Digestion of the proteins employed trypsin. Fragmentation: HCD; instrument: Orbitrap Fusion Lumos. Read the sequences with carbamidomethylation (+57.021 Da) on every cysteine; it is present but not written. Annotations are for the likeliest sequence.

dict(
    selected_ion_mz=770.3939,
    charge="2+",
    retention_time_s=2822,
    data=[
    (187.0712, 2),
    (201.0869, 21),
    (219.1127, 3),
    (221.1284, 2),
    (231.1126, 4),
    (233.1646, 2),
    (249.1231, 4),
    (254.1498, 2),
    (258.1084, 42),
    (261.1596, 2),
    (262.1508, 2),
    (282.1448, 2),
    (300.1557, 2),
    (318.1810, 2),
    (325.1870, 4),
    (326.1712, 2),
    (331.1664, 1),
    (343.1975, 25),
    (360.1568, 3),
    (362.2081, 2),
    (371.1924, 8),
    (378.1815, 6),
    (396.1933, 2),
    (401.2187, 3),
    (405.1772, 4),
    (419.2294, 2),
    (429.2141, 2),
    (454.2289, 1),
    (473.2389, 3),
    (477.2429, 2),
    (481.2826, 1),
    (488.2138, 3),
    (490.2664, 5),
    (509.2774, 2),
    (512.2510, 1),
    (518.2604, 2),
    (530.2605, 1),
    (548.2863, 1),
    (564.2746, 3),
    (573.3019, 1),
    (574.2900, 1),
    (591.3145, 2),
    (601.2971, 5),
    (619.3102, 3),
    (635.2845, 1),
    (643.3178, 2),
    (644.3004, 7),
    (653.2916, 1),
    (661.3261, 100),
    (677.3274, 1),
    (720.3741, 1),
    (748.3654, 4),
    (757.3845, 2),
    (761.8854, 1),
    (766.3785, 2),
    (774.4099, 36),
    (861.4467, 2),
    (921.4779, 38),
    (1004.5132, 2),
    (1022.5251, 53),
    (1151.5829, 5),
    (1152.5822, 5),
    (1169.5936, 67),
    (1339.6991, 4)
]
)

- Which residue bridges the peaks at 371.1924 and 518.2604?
  The gap comes to 147.0680. The residue that fits is phenylalanine (F), residue mass 147.0684.

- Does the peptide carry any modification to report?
  No.

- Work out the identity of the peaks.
  * 262.1508 = y2 +SR
* 477.2429 = y4 +SQ
* 564.2746 = y5 +S
* 661.3261 = y6 +P
* 774.4099 = y7 +L
* 921.4779 = y8 +F
* 1022.5251 = y9 +T
* 1169.5936 = y10 +F
* 1339.6991 = y12 +GI
* 201.0869 = b2 +AE
* 258.1084 = b3 +G
* 371.1924 = b4 +I
* 518.2604 = b5 +F
* 619.3102 = b6 +T
* 766.3785 = b7 +F
* 643.3178 = y6-H2O
* 644.3004 = y6-NH3
* 757.3845 = y7-NH3
* 1004.5132 = y9-H2O
* 1151.5829 = y10-H2O
* 601.2971 = b6-H2O
* 748.3654 = b7-H2O
* 861.4467 = b8-H2O
* 343.1975 = a4
* 490.2664 = a5
* 591.3145 = a6
* 761.8854 = precursor-NH3^2
* 187.0712 = EG internal
* 221.1284 = FT-CO internal
* 231.1126 = FT-H2O internal
* 233.1646 = IF-CO internal
* 249.1231 = FT internal
* 261.1596 = IF internal
* 282.1448 = EGI-H2O internal
* 300.1557 = EGI internal
* 318.1810 = GIF internal
* 362.2081 = IFT internal
* 378.1815 = FTF-H2O internal
* 396.1933 = FTF internal
* 419.2294 = GIFT internal
* 509.2774 = IFTF internal
* 1152.5822 = y10-H2O 13C

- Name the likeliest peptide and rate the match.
  AEGIFTFLPSSQSR (0.99)

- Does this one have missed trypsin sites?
  There are none.

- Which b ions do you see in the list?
  b2, b3, b4, b5, b6 and b7.

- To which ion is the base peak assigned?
  That peak, m/z 661.3261, is y6: the last 6 residues (PSSQSR), charge 1+.